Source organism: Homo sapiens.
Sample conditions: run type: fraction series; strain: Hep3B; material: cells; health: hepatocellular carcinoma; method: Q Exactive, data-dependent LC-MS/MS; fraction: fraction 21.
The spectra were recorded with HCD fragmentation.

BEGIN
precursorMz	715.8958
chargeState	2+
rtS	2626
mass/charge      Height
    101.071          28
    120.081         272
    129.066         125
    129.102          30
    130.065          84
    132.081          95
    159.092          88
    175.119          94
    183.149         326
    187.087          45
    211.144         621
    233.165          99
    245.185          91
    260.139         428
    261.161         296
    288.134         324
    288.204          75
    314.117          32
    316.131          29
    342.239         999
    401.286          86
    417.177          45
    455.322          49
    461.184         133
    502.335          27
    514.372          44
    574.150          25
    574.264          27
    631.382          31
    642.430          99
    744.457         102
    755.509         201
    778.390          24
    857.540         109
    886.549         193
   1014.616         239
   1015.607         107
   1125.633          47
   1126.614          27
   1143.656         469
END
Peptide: TWEQMLQILLR - 99%
Mods: none | Theoretical neutral mass: 1429.7752 Da | Bond coverage: 9 of 10 | Protein match: Ral GTPase-activating protein subunit alpha-2 (RALGAPA2, Q2PPJ7) | Location: 562-572 | Protein's organism: Homo sapiens
Peak annotations:
- 1143.66: y9
- 260.14: a2
- 288.13: b2
- 1014.62: y8
- 755.51: y6
- 886.55: y7
- 642.43: y5
- 175.12: y1
- 159.09: W immonium
- 401.29: y3
- 288.20: y2
- 417.18: b3
- 514.37: y4
- 101.07: Q immonium